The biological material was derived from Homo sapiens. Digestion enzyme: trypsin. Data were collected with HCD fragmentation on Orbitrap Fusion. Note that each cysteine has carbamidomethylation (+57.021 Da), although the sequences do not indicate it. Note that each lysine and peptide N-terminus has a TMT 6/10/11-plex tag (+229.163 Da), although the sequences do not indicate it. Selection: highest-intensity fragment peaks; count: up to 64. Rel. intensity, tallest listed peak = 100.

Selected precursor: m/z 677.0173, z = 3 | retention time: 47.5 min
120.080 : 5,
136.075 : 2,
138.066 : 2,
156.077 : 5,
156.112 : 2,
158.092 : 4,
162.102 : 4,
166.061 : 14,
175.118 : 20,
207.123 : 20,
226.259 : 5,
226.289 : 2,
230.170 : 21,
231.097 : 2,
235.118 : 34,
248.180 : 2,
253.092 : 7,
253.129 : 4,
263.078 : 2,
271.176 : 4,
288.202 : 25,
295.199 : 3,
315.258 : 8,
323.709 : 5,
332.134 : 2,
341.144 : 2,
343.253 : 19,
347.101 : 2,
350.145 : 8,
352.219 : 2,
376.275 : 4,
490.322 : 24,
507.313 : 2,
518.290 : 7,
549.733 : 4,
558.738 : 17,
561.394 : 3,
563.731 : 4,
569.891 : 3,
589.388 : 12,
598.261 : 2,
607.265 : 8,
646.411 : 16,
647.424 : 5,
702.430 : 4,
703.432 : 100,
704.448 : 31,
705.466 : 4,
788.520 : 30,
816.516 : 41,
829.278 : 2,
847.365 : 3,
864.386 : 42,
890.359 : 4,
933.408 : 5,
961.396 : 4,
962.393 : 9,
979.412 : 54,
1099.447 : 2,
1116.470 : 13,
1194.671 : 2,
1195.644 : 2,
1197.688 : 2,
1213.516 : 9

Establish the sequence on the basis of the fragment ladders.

With m/z 677.0173 and charge 3+, the precursor has a neutral mass of 2028.030 Da.

From a start of water plus a proton (19.018), the y ions read from the C-terminal end:
y1 175.118: +156.100 = R
y2 288.202: +113.084 = L/I
y4 518.290: +230.088 = a gap that may be E + T (this step gives no order)
y? 864.386: +346.096 = a gap that may be C(+57.02) + W (this step gives no order)
y? 979.412: +115.026 = maybe D
y? 1116.470: +137.058 = H
y? 1213.516: +97.046 = P
Step from the final y ion to the whole peptide (MH+): 815.52 = residues not identified by this step

b ladder, read from the N-terminal end, beginning with a proton (1.007):
b1 343.253: +342.246 = L/I with the terminal +229.16
b2 490.322: +147.069 = F
b3 589.388: +99.066 = V
b4 646.411: +57.023 = G
b5 703.432: +57.021 = G
b6 816.516: +113.084 = L/I

Putting the steps together: LFVGGLPH[gap 115.026][gap 346.096][gap 230.088]LR. This is not a full sequence. Read L as L or I.

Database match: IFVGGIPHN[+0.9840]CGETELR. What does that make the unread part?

115.026: N[+0.9840], 115.027 by calculation
346.096: C[+57.0215]GE, 346.095 by calculation
230.088: TE, 230.090 by calculation
Total: 2028.030 Da calculated, 2028.030 Da from the precursor.

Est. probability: 99%
What each peak is: 120.080 [immonium F] | 158.092 [y1-NH3] | 175.118 [y1] | 207.123 [int PH-CO] | 230.170 [whole tag] | 231.097 [int ET] | 235.118 [int PH] | 253.092 [int HN[+0.9840]] | 271.176 [y2-NH3] | 288.202 [y2] | 315.258 [a1] | 343.253 [b1] | 347.101 [int CGE] | 350.145 [int PHN[+0.9840]] | 490.322 [b2] | 518.290 [y4] | 549.733 [y9-H2O²⁺] | 558.738 [y9²⁺] | 561.394 [a3] | 589.388 [b3] | 598.261 [y10-H2O²⁺] | 607.265 [y10²⁺] | 646.411 [b4] | 703.432 [b5] | 788.520 [a6] | 816.516 [b6] | 847.365 [y7-NH3] | 864.386 [y7] | 961.396 [y8-H2O] | 962.393 [y8-NH3] | 979.412 [y8] | 1099.447 [y9-NH3] | 1116.470 [y9] | 1213.516 [y10]